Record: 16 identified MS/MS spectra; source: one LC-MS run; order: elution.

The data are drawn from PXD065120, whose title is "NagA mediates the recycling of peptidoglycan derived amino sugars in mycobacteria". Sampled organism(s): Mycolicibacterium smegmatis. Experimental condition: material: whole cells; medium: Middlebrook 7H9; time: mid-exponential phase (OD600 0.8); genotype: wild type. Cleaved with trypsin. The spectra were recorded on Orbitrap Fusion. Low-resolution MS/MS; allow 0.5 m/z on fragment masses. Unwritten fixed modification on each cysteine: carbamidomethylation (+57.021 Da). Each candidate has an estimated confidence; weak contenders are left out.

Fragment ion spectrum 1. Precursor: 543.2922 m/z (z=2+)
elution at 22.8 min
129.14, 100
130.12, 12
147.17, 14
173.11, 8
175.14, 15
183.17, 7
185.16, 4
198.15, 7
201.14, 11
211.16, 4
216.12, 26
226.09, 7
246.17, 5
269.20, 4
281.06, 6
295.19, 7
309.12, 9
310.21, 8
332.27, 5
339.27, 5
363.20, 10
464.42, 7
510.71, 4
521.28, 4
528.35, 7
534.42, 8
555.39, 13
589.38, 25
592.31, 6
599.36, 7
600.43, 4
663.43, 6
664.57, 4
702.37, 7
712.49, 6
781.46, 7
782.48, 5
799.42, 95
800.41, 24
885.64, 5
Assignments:
175.14	y1 +R
363.20	y3 +GM
589.38	y5 +PE
295.19	y5^2
702.37	y6 +L
799.42	y7 +P
464.42	y8^2 +K
781.46	y7-H2O
269.20	b3-H2O
534.42	parent-H2O^2
800.41	y7+i
Candidate: ASKPLPEGMR (confidence 99%)

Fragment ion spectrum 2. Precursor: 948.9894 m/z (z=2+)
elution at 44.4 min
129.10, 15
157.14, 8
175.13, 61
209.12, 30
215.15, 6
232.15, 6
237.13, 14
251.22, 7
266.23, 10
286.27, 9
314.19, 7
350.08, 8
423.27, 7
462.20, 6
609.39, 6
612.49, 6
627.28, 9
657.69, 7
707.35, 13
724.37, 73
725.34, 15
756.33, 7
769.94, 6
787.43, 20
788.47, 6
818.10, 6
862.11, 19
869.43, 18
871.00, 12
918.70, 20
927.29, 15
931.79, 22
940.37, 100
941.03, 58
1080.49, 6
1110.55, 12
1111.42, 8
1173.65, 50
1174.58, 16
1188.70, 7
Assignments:
175.13	y1 +R
787.43	y6
1173.65	y10
871.00	y15^2
462.20	b4
609.39	b5 +F
724.37	b6 +D
1110.55	b10
157.14	y1-H2O
286.27	y2-NH3
423.27	y3-NH3
707.35	b6-NH3
129.10	a1
862.11	b15^2 or y15-H2O^2
940.37	parent-H2O^2
725.34	b6+i
788.47	y6+i
1111.42	b10+i
1174.58	y10+i
Candidate: RAAYFDGTVEAYLHKR (confidence 90%)

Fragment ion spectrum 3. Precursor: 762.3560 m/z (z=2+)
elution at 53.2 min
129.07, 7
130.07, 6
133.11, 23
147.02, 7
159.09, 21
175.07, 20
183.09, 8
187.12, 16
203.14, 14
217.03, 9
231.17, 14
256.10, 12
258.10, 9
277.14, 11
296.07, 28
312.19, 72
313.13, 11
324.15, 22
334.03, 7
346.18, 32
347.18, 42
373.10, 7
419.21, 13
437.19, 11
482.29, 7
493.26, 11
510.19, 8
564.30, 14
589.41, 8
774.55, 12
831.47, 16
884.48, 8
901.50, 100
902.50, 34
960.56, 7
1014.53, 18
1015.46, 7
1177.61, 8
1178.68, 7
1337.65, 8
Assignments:
147.02	y1 +K
493.26	y4 +FAQ
774.55	y7 +PLA
831.47	y8 +G
231.17	b2 +TE
129.07	y1-H2O
258.10	y2-NH3
203.14	a2
346.18	b3 or y3
564.30	y5 or b5
Candidate: TEDAM[Oxidation]EGPLAFAQK (confidence 99%)

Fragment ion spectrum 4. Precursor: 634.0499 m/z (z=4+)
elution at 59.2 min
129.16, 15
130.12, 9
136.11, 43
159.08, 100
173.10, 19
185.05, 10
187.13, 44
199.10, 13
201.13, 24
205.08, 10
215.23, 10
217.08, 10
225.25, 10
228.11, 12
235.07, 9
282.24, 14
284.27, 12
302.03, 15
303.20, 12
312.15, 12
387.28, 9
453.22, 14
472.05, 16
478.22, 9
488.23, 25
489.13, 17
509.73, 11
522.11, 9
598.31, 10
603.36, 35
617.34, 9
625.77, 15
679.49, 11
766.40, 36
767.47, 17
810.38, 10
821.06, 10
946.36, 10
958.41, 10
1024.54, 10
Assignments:
387.28	y3 +LVR
603.36	y5 +DT
766.40	y6 +Y
958.41	y17^2
187.13	b2 +SV
159.08	a2
488.23	b5 or y4
136.11	imm(Y)
767.47	y6+i
Candidate: SVAETMGNYHPHGDASIYDTLVR (confidence 90%)

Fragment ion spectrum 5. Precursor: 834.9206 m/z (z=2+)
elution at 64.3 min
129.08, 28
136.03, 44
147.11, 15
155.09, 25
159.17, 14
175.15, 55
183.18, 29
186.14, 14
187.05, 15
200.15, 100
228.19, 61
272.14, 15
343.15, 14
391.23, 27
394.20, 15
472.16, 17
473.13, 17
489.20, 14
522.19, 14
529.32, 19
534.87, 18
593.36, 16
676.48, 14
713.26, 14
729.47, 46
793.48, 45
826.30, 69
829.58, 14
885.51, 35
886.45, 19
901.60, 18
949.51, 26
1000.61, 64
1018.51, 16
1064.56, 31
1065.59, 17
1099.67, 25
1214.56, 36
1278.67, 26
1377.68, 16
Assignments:
175.15	y1 +R
391.23	y3 +SE
343.15	b3 +RGE
472.16	b4 +E
1018.51	b10
1278.67	b12 +FI
1000.61	b10-H2O
129.08	a1
186.14	a2
826.30	parent-H2O^2
Candidate: RGEELGFGTAFISER (confidence 90%)

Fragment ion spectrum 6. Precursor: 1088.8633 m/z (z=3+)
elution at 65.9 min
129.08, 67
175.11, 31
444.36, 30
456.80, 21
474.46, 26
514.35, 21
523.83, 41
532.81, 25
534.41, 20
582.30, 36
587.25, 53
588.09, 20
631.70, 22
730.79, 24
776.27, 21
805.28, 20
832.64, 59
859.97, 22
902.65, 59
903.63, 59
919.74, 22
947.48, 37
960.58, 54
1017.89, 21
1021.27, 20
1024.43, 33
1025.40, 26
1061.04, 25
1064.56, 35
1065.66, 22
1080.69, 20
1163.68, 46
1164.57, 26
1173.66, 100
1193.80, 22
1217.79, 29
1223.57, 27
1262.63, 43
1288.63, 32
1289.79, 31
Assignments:
947.48	y8
1173.66	y10 +PE
1288.63	y11 +D
1064.56	b11
532.81	b11^2
1163.68	b12 +V
582.30	b12^2
1262.63	b13 +V
631.70	b13^2
129.08	y1-H2O
514.35	b5-H2O
444.36	b4-NH3 or y4-H2O
474.46	y8^2 or b10-H2O^2
832.64	y7 or b17^2
1065.66	b11+i
1164.57	b12+i
1289.79	y11+i
Candidate: KGFQASDGSSVVVSENAEALDPEDLEKESVK (confidence 90%)

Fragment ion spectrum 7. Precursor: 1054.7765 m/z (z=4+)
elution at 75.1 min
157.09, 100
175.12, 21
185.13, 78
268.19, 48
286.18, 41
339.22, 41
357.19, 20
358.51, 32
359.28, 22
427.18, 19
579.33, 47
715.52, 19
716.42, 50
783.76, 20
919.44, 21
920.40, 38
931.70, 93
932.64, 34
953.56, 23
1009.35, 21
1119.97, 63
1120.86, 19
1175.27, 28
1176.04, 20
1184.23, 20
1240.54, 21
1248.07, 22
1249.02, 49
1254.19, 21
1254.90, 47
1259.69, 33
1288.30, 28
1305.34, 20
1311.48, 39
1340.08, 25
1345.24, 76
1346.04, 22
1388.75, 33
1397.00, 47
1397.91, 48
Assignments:
175.12	y1 +R
359.28	y3 +LA
579.33	y5 +GY
716.42	y6 +H
1259.69	y11
715.52	y13^2 +GL
919.44	y17^2
1119.97	y21^2
1248.07	y23^2 +EQ
1397.00	y26^2 +PSI
931.70	y26^3
185.13	b2 +AL
286.18	b3 +T
357.19	b4 +A
268.19	b3-H2O
339.22	b4-H2O
157.09	y1-H2O or a2
Candidate: ALTAVSDQTHITSVPSIEQGNNDSHAIGLGQMNLHGYLAR (confidence 90%)

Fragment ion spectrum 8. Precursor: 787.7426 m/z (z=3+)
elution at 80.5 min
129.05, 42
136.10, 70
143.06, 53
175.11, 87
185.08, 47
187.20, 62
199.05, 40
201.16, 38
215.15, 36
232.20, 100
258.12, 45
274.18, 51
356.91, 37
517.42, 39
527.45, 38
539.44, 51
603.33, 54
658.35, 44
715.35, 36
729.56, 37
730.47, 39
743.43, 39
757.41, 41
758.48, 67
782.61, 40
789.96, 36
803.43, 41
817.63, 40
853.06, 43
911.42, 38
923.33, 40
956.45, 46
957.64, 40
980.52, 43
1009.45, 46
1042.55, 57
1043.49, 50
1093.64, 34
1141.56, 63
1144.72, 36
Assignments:
175.11	y1 +R
232.20	y2 +G
658.35	y6
729.56	y7 +A
980.52	y10 +GGH
1093.64	y11 +L
258.12	b2 +TR
956.45	b8
Candidate: TRFSFEMGIAQLGGHAIVVDGR (confidence 90%)

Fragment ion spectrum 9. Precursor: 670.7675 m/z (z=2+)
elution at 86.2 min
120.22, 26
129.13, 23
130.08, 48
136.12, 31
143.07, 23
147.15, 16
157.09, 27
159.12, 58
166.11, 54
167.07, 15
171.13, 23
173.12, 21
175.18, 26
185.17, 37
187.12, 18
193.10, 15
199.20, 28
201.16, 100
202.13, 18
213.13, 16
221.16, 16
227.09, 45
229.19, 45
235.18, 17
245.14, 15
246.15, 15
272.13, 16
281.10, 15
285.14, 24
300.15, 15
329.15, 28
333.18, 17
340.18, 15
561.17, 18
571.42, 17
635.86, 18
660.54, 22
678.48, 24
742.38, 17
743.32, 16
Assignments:
166.11	y1 +F
281.10	y2 +D
171.13	b2 +AV
285.14	b3 +N
742.38	b7-NH3
143.07	a2
120.22	imm(F)
159.12	imm(W)
Candidate: AVNTEDEDWDF (confidence 90%)

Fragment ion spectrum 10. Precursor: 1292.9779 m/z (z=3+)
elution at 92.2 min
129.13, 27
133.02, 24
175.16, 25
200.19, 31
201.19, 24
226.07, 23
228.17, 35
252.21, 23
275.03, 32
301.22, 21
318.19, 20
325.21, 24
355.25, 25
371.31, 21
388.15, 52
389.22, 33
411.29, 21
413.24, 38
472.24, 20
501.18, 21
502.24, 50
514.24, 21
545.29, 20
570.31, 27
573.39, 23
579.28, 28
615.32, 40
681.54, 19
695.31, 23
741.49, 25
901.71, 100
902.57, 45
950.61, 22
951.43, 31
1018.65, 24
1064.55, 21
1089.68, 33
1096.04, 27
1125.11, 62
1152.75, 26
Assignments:
318.19	y3 +NGK
545.29	y5 +QV
741.49	y7 +PV
371.31	y7^2
579.28	b5
951.43	b9
573.39	b11^2 +HG
695.31	b13^2 +PF
901.71	b17^2
301.22	y3-NH3
252.21	b2-H2O
129.13	a1 or y1-H2O
Candidate: RLGHDTSLAHGPFPEADPQYLVEDTIEFPVQVNGK (confidence 90%)

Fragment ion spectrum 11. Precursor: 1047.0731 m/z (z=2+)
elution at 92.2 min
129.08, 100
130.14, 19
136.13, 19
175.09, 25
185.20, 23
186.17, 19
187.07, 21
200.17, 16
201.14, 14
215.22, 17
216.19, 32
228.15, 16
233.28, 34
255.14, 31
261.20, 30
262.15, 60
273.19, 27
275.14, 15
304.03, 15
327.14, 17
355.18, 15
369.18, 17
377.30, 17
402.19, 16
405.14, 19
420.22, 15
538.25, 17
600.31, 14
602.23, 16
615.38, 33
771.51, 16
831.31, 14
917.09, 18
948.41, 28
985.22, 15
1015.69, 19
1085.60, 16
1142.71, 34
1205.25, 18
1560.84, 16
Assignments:
175.09	y1 +R
262.15	y2 +S
1085.60	y10
1142.71	y11 +G
1560.84	y15
917.09	y18^2 +GSK
261.20	b2 +IF
405.14	b4 +GS
771.51	b8-NH3
233.28	a2
377.30	y3 or a4
136.13	imm(Y)
Candidate: IFGSKPGTYGAGLLQLIDSR (confidence 90%)

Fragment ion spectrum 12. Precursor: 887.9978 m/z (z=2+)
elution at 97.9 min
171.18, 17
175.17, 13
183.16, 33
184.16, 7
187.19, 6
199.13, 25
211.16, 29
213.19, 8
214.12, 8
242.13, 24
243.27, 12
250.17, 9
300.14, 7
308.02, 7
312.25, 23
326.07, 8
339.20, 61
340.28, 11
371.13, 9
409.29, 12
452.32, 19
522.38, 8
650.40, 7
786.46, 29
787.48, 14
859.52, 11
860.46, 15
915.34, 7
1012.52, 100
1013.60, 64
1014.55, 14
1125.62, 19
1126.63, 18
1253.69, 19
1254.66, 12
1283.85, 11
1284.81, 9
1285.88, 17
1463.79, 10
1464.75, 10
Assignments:
175.17	y1 +R
786.46	y7
915.34	y8 +E
1012.52	y9 +P
1125.62	y10 +L
1253.69	y11 +Q
1463.79	y13 +PI
199.13	b2 +TP
312.25	b3 +L
409.29	b4 +P
522.38	b5 +I
650.40	b6 +Q
860.46	b8 +LP
171.18	a2
787.48	y7+i
1013.60	y9+i
1254.66	y11+i
1464.75	y13+i
Candidate: TPLPIQLPEPMAAQLR (confidence 99%)

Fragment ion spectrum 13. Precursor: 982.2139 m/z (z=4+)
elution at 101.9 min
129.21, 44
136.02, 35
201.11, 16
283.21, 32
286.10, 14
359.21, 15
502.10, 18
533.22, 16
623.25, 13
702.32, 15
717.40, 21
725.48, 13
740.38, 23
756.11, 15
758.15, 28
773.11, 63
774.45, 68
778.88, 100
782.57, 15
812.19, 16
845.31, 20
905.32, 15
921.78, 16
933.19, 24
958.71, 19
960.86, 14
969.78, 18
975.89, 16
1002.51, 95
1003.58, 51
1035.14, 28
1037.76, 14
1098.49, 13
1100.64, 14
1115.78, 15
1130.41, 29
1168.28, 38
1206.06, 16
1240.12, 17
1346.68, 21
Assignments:
533.22	y4
717.40	y6 +AL
359.21	y6^2
774.45	y7 +G
905.32	y8 +M
1002.51	y9 +P
1346.68	y12 +TDQ
1098.49	b10
725.48	b13^2 +VDH
740.38	b20^3
778.88	b21^3 +D
286.10	y2-NH3
623.25	b5-H2O
136.02	imm(Y)
1003.58	y9+i
Candidate: EGYKYGDATLVDHLAYDGLHDVFTDQPMGALTEQR (confidence 90%)

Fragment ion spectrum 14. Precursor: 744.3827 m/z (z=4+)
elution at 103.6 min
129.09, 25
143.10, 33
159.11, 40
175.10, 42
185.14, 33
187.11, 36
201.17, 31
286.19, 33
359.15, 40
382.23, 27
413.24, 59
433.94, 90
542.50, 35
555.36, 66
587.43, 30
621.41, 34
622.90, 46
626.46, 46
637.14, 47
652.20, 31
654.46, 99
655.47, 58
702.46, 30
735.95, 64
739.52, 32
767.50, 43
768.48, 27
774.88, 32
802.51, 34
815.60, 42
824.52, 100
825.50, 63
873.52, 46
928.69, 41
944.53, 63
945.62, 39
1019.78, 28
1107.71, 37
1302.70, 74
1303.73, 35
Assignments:
175.10	y1 +R
413.24	y3 +HT
802.51	y6 +FIE
873.52	y7 +A
944.53	y8 +A
1302.70	y12
774.88	y14^2 +FV
622.90	y17^3 +GEM
1019.78	y19^2 +GD
555.36	b5
654.46	b6 +V
767.50	b7 +L
824.52	b8 +G
129.09	a1
768.48	b7+i
825.50	b8+i
945.62	y8+i
1303.73	y12+i
Candidate: RSTPLVLGIGDGEMFVGSDVAAFIEHTR (confidence 99%)

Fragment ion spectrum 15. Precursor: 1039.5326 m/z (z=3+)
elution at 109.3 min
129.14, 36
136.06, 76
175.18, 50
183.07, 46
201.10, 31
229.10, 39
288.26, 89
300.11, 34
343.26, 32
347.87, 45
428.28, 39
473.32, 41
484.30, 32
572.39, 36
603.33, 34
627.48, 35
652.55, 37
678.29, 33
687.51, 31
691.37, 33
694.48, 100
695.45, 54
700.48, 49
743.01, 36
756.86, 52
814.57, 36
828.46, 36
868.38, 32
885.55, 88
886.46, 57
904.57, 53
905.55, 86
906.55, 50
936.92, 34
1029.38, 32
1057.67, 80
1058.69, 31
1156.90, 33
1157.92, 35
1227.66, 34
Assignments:
175.18	y1 +R
473.32	y4 +AIN
885.55	y8
1057.67	y10 +TA
1156.90	y11 +V
1227.66	y12 +A
700.48	b14^2
756.86	b15^2 +L
229.10	a3
828.46	b8 or y7
136.06	imm(Y)
886.46	y8+i
1058.69	y10+i
Candidate: QAGHVDGYGSPMAQLYLTAVTAGILEAINR (confidence 90%)

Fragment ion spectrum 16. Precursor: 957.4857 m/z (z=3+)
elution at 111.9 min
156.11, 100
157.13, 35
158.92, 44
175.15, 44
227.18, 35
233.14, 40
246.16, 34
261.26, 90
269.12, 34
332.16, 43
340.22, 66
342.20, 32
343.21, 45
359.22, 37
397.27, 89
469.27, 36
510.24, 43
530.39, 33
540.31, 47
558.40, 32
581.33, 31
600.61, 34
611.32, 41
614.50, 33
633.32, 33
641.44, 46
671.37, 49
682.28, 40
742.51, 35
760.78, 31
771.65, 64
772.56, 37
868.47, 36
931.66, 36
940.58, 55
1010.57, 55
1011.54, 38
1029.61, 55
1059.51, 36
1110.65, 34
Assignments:
156.11	y1 +H
269.12	y2 +L
340.22	y3 +A
397.27	y4 +G
510.24	y5 +I
581.33	y6 +A
868.47	y9 +AES
1010.57	y11 +AA
261.26	b2 +FL
332.16	b3 +A
558.40	b5 +PE
671.37	b6 +I
540.31	b5-H2O
233.14	a2
1011.54	y11+i
Candidate: FLAPEIEAAATMVGTGAMVAAAESAIGALH (confidence 90%)